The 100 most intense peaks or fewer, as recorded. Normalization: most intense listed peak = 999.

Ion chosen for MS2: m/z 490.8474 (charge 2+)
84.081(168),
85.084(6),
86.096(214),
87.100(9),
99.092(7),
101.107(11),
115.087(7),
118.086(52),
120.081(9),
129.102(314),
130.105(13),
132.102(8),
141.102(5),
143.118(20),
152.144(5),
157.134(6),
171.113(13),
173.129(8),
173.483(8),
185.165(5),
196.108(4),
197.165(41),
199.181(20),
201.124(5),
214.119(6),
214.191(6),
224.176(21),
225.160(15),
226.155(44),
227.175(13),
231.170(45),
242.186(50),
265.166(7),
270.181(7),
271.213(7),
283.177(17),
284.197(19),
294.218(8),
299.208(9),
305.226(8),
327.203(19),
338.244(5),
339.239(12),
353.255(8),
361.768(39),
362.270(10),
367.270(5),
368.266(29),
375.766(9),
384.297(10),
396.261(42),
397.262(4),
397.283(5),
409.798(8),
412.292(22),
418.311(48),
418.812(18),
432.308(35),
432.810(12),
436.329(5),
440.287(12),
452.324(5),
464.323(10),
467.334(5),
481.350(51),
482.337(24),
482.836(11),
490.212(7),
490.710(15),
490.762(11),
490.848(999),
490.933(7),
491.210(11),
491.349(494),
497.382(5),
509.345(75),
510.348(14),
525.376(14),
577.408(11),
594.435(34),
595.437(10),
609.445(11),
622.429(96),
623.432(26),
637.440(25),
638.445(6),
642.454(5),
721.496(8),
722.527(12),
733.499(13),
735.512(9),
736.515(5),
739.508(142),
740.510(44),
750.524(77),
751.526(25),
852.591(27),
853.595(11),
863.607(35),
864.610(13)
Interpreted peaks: 118.086 (y1), 231.170 (y2), 642.454 (y6), 739.508 (y7), 852.591 (y8), 242.186 (b2), 339.239 (b3), 467.334 (b4), 637.440 (b6), 750.524 (b7), 375.766 (b7++), 863.607 (b8), 432.308 (b8++), 224.176 (b2-H2O), 225.160 (b2-NH3), 733.499 (b7-NH3), 101.107 (a1), 214.191 (a2), 609.445 (a6), 722.527 (a7), 482.337 (prec-NH3++), 490.848 (prec++), 283.177 (PKG internal), 284.197 (GIL internal), 299.208 (KGI internal), 396.261 (LPKG internal), 397.283 (GILL internal), 412.292 (KGIL internal), 509.345 (PKGIL internal), 622.429 (PKGILL internal), 84.081 (immonium K-NH3), 86.096 (immonium L/I), 85.084 (immonium K-NH3 13C), 87.100 (immonium L/I 13C), 397.262 (LPKG internal 13C), 432.810 (b8++ 13C), 482.836 (prec-NH3++ 13C), 491.349 (prec++ 13C), 510.348 (PKGIL internal 13C), 623.432 (PKGILL internal 13C), 638.445 (b6 13C), 740.510 (y7 13C), 751.526 (b7 13C), 853.595 (y8 13C), 864.610 (b8 13C)
Hits:
* KLPKGILLV (prob. 99%)
Modified residues: none; Calculated mass: 979.6794 Da; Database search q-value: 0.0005

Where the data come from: Derived from Homo sapiens. Experimental condition: run type: fraction series; strain: SK-N-MC expressing HLA-A*02:01; material: cells; health: Ewing sarcoma; treatment: interferon gamma; dose: 100 IU/mL; time: 24 h; extract: HLA class I peptides (bb7.2 immunoprecipitation); fraction: 7. No protease digestion was performed before the peptides were measured. The mass spectrometer used was Orbitrap Fusion, with HCD as the fragmentation method.